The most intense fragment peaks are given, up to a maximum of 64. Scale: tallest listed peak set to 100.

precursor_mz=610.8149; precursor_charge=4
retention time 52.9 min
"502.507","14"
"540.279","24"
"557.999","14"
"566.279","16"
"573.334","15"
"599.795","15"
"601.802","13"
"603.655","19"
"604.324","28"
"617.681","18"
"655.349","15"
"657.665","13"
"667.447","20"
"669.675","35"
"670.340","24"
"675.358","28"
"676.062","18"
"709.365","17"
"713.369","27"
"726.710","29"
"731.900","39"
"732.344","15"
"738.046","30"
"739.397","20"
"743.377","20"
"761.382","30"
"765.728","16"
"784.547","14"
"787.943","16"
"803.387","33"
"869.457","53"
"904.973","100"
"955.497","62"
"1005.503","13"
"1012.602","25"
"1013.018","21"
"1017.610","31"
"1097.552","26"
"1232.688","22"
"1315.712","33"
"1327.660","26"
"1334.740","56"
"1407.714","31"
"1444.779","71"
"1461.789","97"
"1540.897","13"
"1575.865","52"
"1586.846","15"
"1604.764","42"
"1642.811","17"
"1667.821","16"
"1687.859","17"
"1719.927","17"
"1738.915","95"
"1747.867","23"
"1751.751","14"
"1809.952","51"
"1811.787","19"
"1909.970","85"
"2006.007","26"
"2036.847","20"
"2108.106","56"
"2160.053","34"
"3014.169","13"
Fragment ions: 573.334 -> y9++, 603.655 -> y15+++, 675.358 -> y17+++, 738.046 -> y19+++, 787.943 -> y13++, 869.457 -> y14++, 904.973 -> y15++, 955.497 -> y16++, 1097.552 -> y19-H2O++, 1232.688 -> y10, 1315.712 -> y11-H2O, 1444.779 -> y12-NH3, 1461.789 -> y12, 1719.927 -> y14-H2O, 1909.970 -> y16, 2006.007 -> y17-H2O
Match: EVSTNTAM[Dioxidation]IQTSKTEITELRR
Confidence: about even
Runners-up: none close

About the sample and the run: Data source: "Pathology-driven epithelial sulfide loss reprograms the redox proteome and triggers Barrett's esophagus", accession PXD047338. Taxon: Homo sapiens. Sample conditions: material: esophageal biopsy. Proteolysis: trypsin. The data come from timsTOF Pro 2.